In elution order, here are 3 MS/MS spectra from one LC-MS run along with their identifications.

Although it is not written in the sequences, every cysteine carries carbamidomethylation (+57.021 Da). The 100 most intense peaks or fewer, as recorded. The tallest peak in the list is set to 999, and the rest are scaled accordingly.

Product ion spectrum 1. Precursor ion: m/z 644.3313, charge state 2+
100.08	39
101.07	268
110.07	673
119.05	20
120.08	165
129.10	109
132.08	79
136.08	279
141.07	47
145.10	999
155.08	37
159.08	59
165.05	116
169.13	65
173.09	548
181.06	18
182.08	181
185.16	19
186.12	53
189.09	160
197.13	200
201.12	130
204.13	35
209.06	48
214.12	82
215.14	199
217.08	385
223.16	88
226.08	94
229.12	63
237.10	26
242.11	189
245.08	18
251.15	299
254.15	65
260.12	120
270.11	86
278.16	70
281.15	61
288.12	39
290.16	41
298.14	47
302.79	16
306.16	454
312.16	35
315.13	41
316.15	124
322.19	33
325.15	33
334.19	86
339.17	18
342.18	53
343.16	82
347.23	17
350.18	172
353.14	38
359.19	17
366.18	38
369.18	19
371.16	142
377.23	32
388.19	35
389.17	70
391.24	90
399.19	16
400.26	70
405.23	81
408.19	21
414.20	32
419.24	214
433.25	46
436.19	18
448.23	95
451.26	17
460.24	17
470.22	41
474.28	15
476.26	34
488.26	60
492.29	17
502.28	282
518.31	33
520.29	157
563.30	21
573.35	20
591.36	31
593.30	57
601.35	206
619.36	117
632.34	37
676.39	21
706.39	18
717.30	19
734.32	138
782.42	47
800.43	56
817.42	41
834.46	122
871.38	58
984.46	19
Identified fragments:
- 182.08: y1
- 281.15: y2
- 632.34: y5
- 800.43: y7
- 173.09: b2
- 260.12: b3
- 389.17: b4
- 782.42: y7-H2O
- 155.08: b2-H2O
- 242.11: b3-H2O
- 371.16: b4-H2O
- 470.22: b5-H2O
- 388.19: b8-H2O++
- 145.10: a2
- 270.11: int. ASE-H2O
- 288.12: int. ASE
- 298.14: int. SEV-H2O
- 306.16: int. PAH
- 316.15: int. SEV
- 322.19: int. AHL
- 405.23: int. VPAH
- 419.24: int. PAHL
- 451.26: int. HLTV
- 520.29: int. PAHLT
- 619.36: int. PAHLTV
- 110.07: immonium H
- 136.08: immonium Y
Possible sequences:
- TASEVPAHLTVY, 99%
Molecular formula: C58H90N14O19
Calculated monoisotopic mass: 1286.6507 Da
Species: Saccharomyces cerevisiae
Neutral mass: 1286.648 Da

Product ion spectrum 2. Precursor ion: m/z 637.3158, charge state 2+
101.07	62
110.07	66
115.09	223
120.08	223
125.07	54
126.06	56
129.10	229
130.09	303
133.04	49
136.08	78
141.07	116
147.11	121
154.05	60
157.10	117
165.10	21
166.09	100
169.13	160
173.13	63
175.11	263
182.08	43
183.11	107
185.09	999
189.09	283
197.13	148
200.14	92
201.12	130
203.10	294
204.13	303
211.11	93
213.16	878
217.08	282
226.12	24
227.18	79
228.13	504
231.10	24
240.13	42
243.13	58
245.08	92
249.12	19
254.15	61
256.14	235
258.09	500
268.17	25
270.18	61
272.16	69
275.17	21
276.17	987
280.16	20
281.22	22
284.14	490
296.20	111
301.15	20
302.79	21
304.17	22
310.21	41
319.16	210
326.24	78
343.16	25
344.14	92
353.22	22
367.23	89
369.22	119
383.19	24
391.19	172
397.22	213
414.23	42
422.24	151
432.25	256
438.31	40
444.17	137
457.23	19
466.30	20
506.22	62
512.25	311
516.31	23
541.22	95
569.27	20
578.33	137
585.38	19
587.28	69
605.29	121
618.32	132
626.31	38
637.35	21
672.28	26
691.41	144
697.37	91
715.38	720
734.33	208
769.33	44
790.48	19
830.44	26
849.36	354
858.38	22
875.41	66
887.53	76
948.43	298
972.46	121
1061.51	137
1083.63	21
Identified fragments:
- 147.11: y1
- 204.13: y2
- 319.16: y3
- 432.25: y4
- 618.32: y5
- 715.38: y6
- 875.41: y7
- 972.46: y8
- 203.10: b2
- 129.10: y1-H2O
- 130.09: y1-NH3
- 301.15: y3-H2O
- 414.23: y4-H2O
- 697.37: y6-H2O
- 858.38: y7-NH3
- 185.09: b2-H2O
- 175.11: a2
- 397.22: int. PWL
- 444.17: int. CPW
- 512.25: int. PWLD
- 541.22: int. PCPW
- 569.27: int. PWLDG
- 769.33: int. PCPWLD
- 133.04: immonium C(cam)
Possible sequences:
- TTVPCPWLDGK, 99%
Molecular formula: C57H88N14O17S
Calculated monoisotopic mass: 1272.6173 Da
Neutral mass: 1272.617 Da

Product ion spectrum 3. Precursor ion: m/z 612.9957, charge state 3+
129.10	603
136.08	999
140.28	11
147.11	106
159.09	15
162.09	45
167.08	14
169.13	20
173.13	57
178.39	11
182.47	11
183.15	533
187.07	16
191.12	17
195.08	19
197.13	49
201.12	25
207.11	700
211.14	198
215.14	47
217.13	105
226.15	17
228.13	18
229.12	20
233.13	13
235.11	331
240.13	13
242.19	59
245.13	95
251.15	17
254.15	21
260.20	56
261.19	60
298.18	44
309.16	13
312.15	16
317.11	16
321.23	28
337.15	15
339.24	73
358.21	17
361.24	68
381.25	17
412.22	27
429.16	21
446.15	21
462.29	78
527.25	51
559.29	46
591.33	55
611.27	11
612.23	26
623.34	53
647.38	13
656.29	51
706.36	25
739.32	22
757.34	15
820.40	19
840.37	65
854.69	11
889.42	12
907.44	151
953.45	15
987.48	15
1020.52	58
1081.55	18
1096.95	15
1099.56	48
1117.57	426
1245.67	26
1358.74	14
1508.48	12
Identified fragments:
- 147.11: y1
- 260.20: y2
- 361.24: y3
- 462.29: y4
- 591.33: y5
- 706.36: y6
- 820.40: y7
- 907.44: y8
- 1020.52: y9
- 1117.57: y10
- 559.29: y10++
- 1245.67: y11
- 623.34: y11++
- 1358.74: y12
- 235.11: b2
- 129.10: y1-H2O
- 242.19: y2-H2O
- 889.42: y8-H2O
- 1099.56: y10-H2O
- 207.11: a2
- 173.13: int. IS-CO
- 183.15: int. PI-CO
- 197.13: int. TL-H2O
- 201.12: int. IS
- 211.14: int. PI
- 215.14: int. TL
- 217.13: int. FP-CO
- 226.15: int. KP
- 245.13: int. FP
- 298.18: int. PIS
- 317.11: int. SND
- 339.24: int. PIK
- 358.21: int. FPI
- 412.22: int. PISN
- 446.15: int. SNDE
- 527.25: int. PISND
- 656.29: int. PISNDE
- 136.08: immonium Y
Possible sequences:
- YAFPIKPISNDETTLK, 99%
Molecular formula: C85H133N19O26
Calculated monoisotopic mass: 1835.9669 Da
Species: Saccharomyces cerevisiae
Neutral mass: 1835.965 Da

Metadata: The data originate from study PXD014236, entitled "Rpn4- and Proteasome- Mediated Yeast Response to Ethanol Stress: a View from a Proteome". Derived from Saccharomyces cerevisiae. Recorded for this sample: medium: YPD. The enzyme used for digestion was trypsin. Instrument | Q Exactive HF.